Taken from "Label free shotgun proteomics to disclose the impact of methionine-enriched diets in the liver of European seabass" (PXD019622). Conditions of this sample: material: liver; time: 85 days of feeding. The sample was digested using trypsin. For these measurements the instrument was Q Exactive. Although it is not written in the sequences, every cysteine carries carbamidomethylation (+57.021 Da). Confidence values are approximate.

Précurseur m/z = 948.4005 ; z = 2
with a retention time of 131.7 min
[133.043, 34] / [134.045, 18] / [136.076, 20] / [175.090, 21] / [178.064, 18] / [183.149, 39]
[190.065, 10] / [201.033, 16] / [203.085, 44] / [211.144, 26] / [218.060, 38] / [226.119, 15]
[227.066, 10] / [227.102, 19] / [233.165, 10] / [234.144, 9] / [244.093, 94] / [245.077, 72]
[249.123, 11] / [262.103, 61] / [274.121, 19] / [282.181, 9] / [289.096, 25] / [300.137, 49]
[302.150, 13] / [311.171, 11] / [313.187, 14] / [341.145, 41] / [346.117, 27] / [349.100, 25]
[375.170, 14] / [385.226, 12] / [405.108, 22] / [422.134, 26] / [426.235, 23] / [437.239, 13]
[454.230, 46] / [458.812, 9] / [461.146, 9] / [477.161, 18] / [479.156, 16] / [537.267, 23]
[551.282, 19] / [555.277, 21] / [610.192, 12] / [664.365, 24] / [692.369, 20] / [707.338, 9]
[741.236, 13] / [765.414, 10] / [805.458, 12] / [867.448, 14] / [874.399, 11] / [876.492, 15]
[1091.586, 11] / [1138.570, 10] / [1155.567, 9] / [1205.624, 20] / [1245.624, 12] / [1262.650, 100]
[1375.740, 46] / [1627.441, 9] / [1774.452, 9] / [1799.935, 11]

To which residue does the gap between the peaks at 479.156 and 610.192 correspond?
The gap equals 131.036 and corresponds to methionine (M), which has a residue mass of 131.040.

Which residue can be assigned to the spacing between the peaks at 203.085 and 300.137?
The peaks are 97.052 apart, matching proline (P) with residue mass 97.053.

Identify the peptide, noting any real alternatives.
#1 MAPLPENITSTMMGCQD (confident)

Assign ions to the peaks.
134.045 (y1) | 262.103 (y2) | 422.134 (y3) | 479.156 (y4) | 610.192 (y5) | 741.236 (y6) | 203.085 (b2) | 300.137 (b3) | 1155.567 (b11) | 244.093 (y2-H2O) | 245.077 (y2-NH3) | 405.108 (y3-NH3) | 461.146 (y4-H2O) | 175.090 (a2) | 282.181 (APL internal) | 341.145 (PEN internal) | 346.117 (GCQ internal) | 349.100 (MGC internal) | 437.239 (PLPE internal) | 454.230 (LPEN internal) | 477.161 (MGCQ internal) | 551.282 (PLPEN internal) | 555.277 (PENIT internal) | 664.365 (PLPENI internal) | 133.043 (C(cam) immonium)

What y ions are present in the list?
y1, y2, y3, y4, y5 and y6.

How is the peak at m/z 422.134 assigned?
The peak at m/z 422.134 is the ion y3, which here means the last 3 residues (CQD), charge 1+.

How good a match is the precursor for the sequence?
By calculation the m/z is 948.4039, which means an error of -3.6 ppm.

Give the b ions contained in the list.
b2, b3 and b11.